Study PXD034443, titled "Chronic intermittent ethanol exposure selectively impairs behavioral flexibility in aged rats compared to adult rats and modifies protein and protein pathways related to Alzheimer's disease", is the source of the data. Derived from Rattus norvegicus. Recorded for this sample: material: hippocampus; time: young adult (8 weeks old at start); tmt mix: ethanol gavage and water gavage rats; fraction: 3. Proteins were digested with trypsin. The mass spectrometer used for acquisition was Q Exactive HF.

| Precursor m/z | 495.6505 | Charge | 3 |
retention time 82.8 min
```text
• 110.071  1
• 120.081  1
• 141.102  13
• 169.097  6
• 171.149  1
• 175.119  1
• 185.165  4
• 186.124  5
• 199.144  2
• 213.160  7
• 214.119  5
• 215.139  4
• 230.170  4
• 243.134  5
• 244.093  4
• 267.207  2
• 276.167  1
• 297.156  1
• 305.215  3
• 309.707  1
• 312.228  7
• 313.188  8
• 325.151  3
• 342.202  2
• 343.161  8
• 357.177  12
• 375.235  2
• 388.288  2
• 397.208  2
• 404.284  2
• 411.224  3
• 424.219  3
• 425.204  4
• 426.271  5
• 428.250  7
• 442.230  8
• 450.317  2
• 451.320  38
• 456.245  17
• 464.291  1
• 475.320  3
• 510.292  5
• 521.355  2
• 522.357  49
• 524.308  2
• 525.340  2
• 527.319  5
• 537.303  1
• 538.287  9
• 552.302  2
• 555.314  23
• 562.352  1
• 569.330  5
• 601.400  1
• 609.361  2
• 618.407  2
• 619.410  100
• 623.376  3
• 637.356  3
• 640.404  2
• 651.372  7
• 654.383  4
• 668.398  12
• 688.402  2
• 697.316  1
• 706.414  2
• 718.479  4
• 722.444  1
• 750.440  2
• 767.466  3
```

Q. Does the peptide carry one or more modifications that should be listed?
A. Yep: a TMTpro tag on K11.

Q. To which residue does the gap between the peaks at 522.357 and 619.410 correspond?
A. Observed 97.053, residue mass 97.053, matched to proline (P).

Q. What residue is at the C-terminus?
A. Lysine [K].

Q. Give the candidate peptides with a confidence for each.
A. IENVVLVVPAK(+304.21), 0.99

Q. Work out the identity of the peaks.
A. 451.320 y1, 522.357 y2, 619.410 y3, 718.479 y4, 243.134 b2, 357.177 b3, 456.245 b4, 555.314 b5, 668.398 b6, 767.466 b7, 601.400 y3-H2O, 537.303 b5-H2O, 538.287 b5-NH3, 651.372 b6-NH3, 750.440 b7-NH3, 215.139 a2, 428.250 a4, 527.319 a5, 640.404 a6, 141.102 internal PA-CO, 169.097 internal PA, 171.149 internal VV-CO, 185.165 internal VL-CO, 186.124 internal NV-CO, 199.144 internal VV, 213.160 internal VL, 214.119 internal NV, 244.093 internal EN, 312.228 internal VVL, 313.188 internal NVV, 325.151 internal ENV-H2O, 343.161 internal ENV, 426.271 internal NVVL, 442.230 internal ENVV, 305.215 intact tag